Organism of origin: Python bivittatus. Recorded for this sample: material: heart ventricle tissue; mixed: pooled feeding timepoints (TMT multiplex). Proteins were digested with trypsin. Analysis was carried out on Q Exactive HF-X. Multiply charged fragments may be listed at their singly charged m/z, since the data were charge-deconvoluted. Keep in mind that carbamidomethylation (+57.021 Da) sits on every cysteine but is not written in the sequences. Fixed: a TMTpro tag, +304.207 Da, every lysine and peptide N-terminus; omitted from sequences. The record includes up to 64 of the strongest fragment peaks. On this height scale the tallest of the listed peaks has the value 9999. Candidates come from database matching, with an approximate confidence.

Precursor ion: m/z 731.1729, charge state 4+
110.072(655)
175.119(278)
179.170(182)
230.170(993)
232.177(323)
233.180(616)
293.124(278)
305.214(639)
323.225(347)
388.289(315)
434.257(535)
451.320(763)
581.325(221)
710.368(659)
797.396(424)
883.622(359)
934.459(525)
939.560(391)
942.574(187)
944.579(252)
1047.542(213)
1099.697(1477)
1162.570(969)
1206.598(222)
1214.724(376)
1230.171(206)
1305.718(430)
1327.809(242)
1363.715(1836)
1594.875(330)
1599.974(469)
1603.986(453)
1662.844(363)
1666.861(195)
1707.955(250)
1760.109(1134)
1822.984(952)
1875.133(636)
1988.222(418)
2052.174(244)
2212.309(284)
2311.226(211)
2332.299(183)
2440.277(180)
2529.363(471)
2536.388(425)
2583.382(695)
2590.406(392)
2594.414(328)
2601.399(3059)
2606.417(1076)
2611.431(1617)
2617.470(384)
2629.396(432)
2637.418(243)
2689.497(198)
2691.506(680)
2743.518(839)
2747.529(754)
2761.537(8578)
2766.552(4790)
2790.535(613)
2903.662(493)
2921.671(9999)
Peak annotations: y1 +K (451.320), y2 +K (883.622), y4 +SE (1099.697), y5 +D (1214.724), y6 +L (1327.809), y7 +K (1760.109), y8 +D (1875.133), y9 +L (1988.222), y11 +SH (2212.309), b1 +E (434.257), b2 +F (581.325), b3 +E (710.368), b4 +S (797.396), b5 +H (934.459), b6 +L (1047.542), b7 +D (1162.570), b8 +K (1594.875), b9 +L (1707.955), b10 +D (1822.984), precursor (2921.671), immonium H (110.072), whole tag (305.214)
Peptide: EFESHLDKLDSEKK (confident)
Intensity explained: 39% | Bonds covered: 12 of 13 | Species: Python bivittatus